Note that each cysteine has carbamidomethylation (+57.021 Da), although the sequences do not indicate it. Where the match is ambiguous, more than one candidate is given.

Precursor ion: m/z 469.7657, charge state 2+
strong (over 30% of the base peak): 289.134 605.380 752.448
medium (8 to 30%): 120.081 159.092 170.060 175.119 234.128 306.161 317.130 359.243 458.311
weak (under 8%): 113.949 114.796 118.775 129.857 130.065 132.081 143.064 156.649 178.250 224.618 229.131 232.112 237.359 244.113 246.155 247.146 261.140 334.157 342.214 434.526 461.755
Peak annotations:
mz,ion
175.12,y1
246.16,y2
359.24,y3
458.31,y4
605.38,y5
752.45,y6
334.16,b2
229.13,y2-NH3
342.21,y3-NH3
306.16,a2
247.15,internal FV
120.08,imm. F
159.09,imm. W
Peptide: WFFVLAR (0.99)
PTMs: none
Calculated mass: 937.5174 Da
Error: -0.6 ppm
Intensity explained: 66%
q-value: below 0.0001

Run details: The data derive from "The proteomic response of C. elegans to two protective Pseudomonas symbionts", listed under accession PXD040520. Source organism: Caenorhabditis elegans. The sample: material: whole body; genotype: wild type; treatment: Pseudomonas lurida MYb11; time: 12 h post L4 (young adult); medium: peptone-free medium plates. The protein sample was treated with trypsin for digestion. Recorded with HCD fragmentation (instrument: Orbitrap Fusion Lumos).